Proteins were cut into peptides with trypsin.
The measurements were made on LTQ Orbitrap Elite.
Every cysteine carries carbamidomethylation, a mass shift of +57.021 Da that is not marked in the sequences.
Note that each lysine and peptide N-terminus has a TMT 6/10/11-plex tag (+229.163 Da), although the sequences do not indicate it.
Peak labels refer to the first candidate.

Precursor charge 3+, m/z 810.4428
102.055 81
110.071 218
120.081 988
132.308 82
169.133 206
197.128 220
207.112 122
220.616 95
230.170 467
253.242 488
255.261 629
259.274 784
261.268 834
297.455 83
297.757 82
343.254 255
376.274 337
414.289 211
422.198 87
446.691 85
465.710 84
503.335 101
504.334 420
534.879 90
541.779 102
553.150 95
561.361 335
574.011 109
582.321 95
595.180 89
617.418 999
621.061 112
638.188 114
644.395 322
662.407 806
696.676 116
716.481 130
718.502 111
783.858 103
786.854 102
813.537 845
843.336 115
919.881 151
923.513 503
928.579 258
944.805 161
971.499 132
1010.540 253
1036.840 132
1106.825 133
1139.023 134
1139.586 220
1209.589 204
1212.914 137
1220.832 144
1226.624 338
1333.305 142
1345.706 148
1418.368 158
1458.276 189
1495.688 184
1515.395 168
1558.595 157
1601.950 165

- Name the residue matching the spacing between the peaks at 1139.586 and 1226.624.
  The spacing of 87.038 matches serine (S), whose residue mass is 87.032.

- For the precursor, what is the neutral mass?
  2428.307 Da = 3 × (m/z − 1.00728).

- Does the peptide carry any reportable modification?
  None to report.

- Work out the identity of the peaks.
  617.418 y3, 120.081 immonium F, 813.537 y5, 662.407 b4, 923.513 b6, 230.170 tag ion, 504.334 y2, 1226.624 b9, 376.274 y1, 561.361 b3, 644.395 b4-H2O, 343.254 b1, 1010.540 b7, 1139.586 b8, 197.128 internal PV, 414.289 b2, 169.133 internal PV-CO, 1209.589 b9-NH3, 716.481 y4, 102.055 immonium E

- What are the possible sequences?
  LAFTFNSESFENPVLQK
Chance of being right: 99%

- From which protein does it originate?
  DNA helicase (MGAL_10B081820, A0A8B6G8E2), residues 461 to 477.